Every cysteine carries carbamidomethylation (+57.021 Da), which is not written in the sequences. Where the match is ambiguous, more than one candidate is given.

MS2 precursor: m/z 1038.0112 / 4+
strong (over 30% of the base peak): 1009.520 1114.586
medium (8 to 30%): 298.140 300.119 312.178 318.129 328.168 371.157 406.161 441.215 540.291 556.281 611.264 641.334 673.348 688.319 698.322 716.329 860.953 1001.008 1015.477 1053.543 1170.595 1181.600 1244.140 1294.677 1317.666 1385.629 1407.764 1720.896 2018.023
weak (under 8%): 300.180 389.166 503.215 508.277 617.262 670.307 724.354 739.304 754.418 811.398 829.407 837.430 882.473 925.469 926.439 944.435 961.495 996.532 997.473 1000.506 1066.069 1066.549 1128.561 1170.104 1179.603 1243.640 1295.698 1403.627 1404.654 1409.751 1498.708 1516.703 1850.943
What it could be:
1. SETAPMVLDTEGTAIFEEPIPAEPTDLLQGNQLTVEHR | 0.99
Mods: none
Chemical formula: C180H286N46O64S
Theoretical neutral mass: 4148.0260 Da
Matched intensity: 85%
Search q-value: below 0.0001
Species: Myxococcus xanthus
Measured neutral mass: 4148.016 Da
Stretches of unproven order: S1-T3, P5-M6, T10-A14, P21-A22, P24-T25, H37-R38
Interpreted peaks: y2 = 312.178, y3 = 441.215, y4 = 540.291, y5 = 641.334, y6 = 754.418, y7 = 882.473, y8 = 996.532, y9 = 1053.543, y10 = 1181.600, y11 = 1294.677, y12 = 1407.764, y13³⁺ = 508.277, y15 = 1720.896, y15²⁺ = 860.953, y16²⁺ = 925.469, y18 = 2018.023, y18²⁺ = 1009.520, y18³⁺ = 673.348, y19²⁺ = 1066.069, y20²⁺ = 1114.586, y22²⁺ = 1243.640, b3 = 318.129, b4 = 389.166, b6 = 617.262, b7 = 716.329, b8 = 829.407, b9 = 944.435, b14 = 1403.627, b15 = 1516.703, y18-H2O²⁺ = 1000.506, y18-NH3²⁺ = 1001.008, y21-H2O²⁺ = 1170.104, y21-NH3²⁺ = 1170.595, b3-H2O = 300.119, b4-H2O = 371.157, b7-H2O = 698.322, b8-H2O = 811.398, b9-H2O = 926.439, b14-H2O = 1385.629, b15-H2O = 1498.708, int(PAE) = 298.140, int(PMV) = 328.168, int(FEE) = 406.161, int(FEEP) = 503.215, int(PMVLD) = 556.281, int(PAEPTD) = 611.264, y22²⁺ 13C = 1244.140

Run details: The sample under study is from Myxococcus xanthus DK 1622. The sample: strain: DK1622 derivative. Digestion was done with trypsin. Note that the instrument was Q Exactive.